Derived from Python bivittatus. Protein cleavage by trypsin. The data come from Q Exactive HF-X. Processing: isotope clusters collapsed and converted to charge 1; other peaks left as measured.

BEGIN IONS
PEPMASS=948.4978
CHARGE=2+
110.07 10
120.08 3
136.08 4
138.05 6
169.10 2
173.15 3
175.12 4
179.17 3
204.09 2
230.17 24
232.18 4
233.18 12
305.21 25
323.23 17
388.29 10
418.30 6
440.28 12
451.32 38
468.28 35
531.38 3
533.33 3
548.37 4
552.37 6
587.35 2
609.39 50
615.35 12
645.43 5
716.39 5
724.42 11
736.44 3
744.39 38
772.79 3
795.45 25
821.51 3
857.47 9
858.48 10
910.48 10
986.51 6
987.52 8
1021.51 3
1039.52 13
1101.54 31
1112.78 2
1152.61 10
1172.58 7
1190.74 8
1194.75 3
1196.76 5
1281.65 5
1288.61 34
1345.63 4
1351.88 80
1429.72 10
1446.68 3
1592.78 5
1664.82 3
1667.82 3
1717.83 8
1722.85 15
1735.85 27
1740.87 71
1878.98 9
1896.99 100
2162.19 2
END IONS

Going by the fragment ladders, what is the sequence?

The precursor is at m/z 948.4978, its charge is 2+, and its neutral mass is 1894.981 Da.

The y-ion series, read from the C-terminus, with a start of 19.018 (water plus a proton):
y1 451.32: +432.30 = K(+304.21)
y2 552.37: +101.05 = T
y3 609.39: +57.02 = G
y4 724.42: +115.03 = D
y5 795.45: +71.03 = A
y6 910.48: +115.03 = D
y7 1039.52: +129.04 = E
y8 1152.61: +113.09 = L/I
y9 1281.65: +129.04 = E
Final y -> MH+: 614.34 = a gap, perhaps F + Y, after taking off the terminal +304.21

b ions in order from the N-terminus, measured from a proton (1.007):
b1 468.28: +467.27 = Y with the terminal +304.21
b2 615.35: +147.07 = F
b3 744.39: +129.04 = E
b4 857.47: +113.08 = L/I
b5 986.51: +129.04 = E
b6 1101.54: +115.03 = D
b7 1172.58: +71.04 = A

Match: (+304.21)-YFEIEDADGTK(+304.21), calculated mass 1894.981 Da. The steps do not tell L from I, so the letters chosen there are not shown by the ladders.

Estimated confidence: secure, 99%
Ion assignments:
120.08: imm F
136.08: imm Y
305.21: cleaved tag
440.28: a_1+
451.32: y_1+
468.28: b_1+
552.37: y_2+
587.35: a_2+
609.39: y_3+
615.35: b_2+
716.39: a_3+
724.42: y_4+
744.39: b_3+
795.45: y_5+
857.47: b_4+
858.48: b_4+ isotope
910.48: y_6+
986.51: b_5+
1021.51: y_7-H2O+
1039.52: y_7+
1101.54: b_6+
1152.61: y_8+
1172.58: b_7+
1281.65: y_9+